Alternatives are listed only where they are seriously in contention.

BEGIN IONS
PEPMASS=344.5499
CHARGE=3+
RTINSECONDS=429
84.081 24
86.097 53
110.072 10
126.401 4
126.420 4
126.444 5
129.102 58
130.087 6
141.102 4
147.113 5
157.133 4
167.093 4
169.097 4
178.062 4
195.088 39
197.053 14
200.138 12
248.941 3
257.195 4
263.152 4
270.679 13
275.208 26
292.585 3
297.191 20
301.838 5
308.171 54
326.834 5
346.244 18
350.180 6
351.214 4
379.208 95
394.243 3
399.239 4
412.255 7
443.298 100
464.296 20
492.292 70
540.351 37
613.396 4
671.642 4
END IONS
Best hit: GHLALPPAKK
Probability correct: 99%
Modified residues: none | Mass error: -0.9 ppm | Explained intensity: 90% | Bond coverage: 8 of 9 | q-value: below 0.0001 | Precursor neutral mass: 1030.628 Da
Annotation: y1 at 147.113; y2 at 275.208; y3 at 346.244; y4 at 443.298; y5 at 540.351; y5^2 at 270.679; b2 at 195.088; b3 at 308.171; b4 at 379.208; b5 at 492.292; y1-18 at 129.102; y1-17 at 130.087; y2-18 at 257.195; a2 at 167.093; a4 at 351.214; a5 at 464.296; internal PA-28 at 141.102; internal PA at 169.097; internal AK at 200.138; internal PAK at 297.191; internal PPAK at 394.243; imm(K-17) at 84.081; imm(L/I) at 86.097; imm(H) at 110.072

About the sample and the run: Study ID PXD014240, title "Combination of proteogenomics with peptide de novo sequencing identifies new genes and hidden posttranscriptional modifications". Species: Sordaria macrospora. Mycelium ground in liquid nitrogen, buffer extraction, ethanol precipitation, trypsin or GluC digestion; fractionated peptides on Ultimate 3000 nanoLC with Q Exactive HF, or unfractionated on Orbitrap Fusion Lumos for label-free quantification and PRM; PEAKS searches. Sample conditions: strain: R19027 (wild type); genotype: wild type; genome: PRJNA391581; material: mycelium; time: 7 days; medium: BMM liquid medium; method: trypsin digestion, pH 8. Protein digestion was performed with trypsin.